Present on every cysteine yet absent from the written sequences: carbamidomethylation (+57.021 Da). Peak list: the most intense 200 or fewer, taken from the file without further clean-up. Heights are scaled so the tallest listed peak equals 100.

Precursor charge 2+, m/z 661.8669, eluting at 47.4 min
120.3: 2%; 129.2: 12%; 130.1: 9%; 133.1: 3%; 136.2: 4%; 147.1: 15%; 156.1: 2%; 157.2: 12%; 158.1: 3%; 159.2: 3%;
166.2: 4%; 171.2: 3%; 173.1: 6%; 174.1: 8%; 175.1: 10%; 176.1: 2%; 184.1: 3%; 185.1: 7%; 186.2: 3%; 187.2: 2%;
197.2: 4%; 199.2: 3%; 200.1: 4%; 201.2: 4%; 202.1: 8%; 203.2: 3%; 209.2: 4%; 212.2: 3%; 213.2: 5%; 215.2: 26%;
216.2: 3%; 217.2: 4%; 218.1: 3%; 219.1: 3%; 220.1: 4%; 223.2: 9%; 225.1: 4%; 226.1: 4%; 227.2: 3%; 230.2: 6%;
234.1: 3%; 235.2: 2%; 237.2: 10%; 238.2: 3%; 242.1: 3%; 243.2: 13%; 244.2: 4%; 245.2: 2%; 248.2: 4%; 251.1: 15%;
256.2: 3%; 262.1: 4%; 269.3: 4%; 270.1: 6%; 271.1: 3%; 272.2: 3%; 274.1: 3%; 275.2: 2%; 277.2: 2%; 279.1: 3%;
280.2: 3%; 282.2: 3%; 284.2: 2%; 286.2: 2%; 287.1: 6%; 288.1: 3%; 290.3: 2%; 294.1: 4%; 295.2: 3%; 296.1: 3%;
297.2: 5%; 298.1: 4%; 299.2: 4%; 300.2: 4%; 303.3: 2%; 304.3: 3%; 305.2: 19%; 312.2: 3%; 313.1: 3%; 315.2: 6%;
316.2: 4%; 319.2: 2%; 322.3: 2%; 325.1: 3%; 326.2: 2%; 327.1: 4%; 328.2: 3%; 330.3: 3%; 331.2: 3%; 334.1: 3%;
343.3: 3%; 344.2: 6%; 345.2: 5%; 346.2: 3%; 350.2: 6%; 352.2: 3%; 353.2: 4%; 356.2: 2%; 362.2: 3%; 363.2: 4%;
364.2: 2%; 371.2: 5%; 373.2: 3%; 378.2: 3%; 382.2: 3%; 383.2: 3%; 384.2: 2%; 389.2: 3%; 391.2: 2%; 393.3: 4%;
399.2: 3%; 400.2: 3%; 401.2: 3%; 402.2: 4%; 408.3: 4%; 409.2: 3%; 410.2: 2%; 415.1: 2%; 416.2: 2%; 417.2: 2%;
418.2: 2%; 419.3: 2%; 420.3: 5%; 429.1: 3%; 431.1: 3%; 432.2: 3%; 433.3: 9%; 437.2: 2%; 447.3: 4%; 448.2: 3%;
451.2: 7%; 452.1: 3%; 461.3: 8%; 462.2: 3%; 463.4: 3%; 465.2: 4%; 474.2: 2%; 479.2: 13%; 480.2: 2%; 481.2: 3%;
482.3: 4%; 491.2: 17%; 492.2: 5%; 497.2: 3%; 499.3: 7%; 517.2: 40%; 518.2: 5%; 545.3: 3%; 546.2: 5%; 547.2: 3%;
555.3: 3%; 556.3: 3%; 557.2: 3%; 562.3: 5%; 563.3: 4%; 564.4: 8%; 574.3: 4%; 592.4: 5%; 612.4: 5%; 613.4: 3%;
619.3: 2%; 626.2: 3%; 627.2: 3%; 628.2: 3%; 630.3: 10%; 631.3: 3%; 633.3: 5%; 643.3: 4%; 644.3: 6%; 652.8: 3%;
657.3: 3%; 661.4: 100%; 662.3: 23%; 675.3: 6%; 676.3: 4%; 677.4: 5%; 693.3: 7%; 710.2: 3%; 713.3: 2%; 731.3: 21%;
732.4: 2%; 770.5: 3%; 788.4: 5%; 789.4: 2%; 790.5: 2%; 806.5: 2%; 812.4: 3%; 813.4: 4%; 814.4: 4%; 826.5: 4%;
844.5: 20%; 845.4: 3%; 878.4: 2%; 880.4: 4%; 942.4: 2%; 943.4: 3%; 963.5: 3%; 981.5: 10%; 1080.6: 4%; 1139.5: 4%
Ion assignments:
* 147.1 = y1 +K
* 248.2 = y2 +T
* 305.2 = y3 +G
* 420.3 = y4 +D
* 517.2 = y5 +P
* 630.3 = y6 +L
* 731.3 = y7 +T
* 844.5 = y8 +L
* 981.5 = y9 +H
* 491.2 = y9++
* 1080.6 = y10 +V
* 243.2 = b2 +EI
* 479.2 = b4 +VH
* 592.4 = b5 +L
* 693.3 = b6 +T
* 806.5 = b7 +L
* 129.2 = y1-H2O
* 287.1 = y3-H2O
* 499.3 = y5-H2O
* 612.4 = y6-H2O
* 826.5 = y8-H2O
* 963.5 = y9-H2O
* 225.1 = b2-H2O
* 461.3 = b4-H2O
* 574.3 = b5-H2O
* 675.3 = b6-H2O
* 215.2 = a2
* 462.2 = b4-H2O isotope
* 480.2 = b4 isotope
* 518.2 = y5 isotope
* 631.3 = y6 isotope
* 732.4 = y7 isotope
* 845.4 = y8 isotope
First choice: EIVHLTLPDGTK - 99%
PTMs: none
Calculated monoisotopic mass: 1321.7242 Da
Mass error: -3.7 ppm
Bond coverage: 10 of 11
Stretches of unproven order: E1-I2

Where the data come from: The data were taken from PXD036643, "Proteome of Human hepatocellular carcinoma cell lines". Sample source (organism): Homo sapiens. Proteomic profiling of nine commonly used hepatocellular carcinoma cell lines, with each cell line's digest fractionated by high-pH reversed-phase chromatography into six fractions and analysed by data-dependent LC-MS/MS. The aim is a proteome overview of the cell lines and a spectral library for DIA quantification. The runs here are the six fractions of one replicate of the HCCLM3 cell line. Sample conditions: run type: fraction series; strain: HCCLM3; material: cultured cells; health: hepatocellular carcinoma; medium: DMEM with 10% fetal bovine serum; extract: whole-cell lysate tryptic peptides, high-pH reversed-phase fractionated; fraction: 4. Digest: trypsin. The mass spectrometer used was Q Exactive HF, with HCD as the fragmentation method. Fragments were measured at unit resolution, so match them within 0.5 m/z.